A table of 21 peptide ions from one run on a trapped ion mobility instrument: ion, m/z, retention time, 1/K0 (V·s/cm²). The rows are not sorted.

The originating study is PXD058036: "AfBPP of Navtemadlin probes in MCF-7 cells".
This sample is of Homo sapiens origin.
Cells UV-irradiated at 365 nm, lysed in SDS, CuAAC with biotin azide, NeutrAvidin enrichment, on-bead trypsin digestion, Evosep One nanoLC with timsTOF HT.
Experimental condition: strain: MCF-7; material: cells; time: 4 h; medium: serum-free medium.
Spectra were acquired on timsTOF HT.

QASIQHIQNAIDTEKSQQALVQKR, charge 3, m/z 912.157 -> 1/K0 1.115, RT 9.2 min
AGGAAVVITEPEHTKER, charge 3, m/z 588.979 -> 1/K0 0.888, RT 5.8 min
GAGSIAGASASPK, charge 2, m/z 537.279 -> 1/K0 0.863, RT 4.1 min
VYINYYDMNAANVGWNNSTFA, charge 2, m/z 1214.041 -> 1/K0 1.262, RT 18.8 min
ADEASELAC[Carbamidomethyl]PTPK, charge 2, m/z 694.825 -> 1/K0 0.950, RT 6.6 min
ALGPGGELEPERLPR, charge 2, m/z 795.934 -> 1/K0 1.056, RT 9.4 min
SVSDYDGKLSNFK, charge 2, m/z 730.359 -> 1/K0 1.068, RT 7.8 min
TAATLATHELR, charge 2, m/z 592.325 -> 1/K0 0.935, RT 6.3 min
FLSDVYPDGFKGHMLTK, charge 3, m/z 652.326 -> 1/K0 0.893, RT 13.1 min
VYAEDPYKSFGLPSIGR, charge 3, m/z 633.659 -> 1/K0 0.886, RT 14.8 min
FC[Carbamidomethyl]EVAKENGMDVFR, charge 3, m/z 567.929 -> 1/K0 0.858, RT 9.5 min
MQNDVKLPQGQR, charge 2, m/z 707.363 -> 1/K0 0.973, RT 5.6 min
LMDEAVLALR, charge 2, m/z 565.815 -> 1/K0 0.868, RT 14.5 min
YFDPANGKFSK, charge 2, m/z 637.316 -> 1/K0 0.941, RT 7.5 min
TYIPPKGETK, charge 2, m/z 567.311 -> 1/K0 0.886, RT 3.4 min
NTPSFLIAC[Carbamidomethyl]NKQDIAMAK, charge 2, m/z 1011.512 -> 1/K0 1.268, RT 11.7 min
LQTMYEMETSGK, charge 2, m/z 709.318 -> 1/K0 0.973, RT 8.4 min
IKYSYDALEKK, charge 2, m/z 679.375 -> 1/K0 0.974, RT 6.7 min
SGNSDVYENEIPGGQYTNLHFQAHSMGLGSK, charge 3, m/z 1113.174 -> 1/K0 1.098, RT 13.8 min
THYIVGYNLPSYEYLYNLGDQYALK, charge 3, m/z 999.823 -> 1/K0 1.064, RT 19.3 min
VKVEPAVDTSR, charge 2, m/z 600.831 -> 1/K0 0.878, RT 4.8 min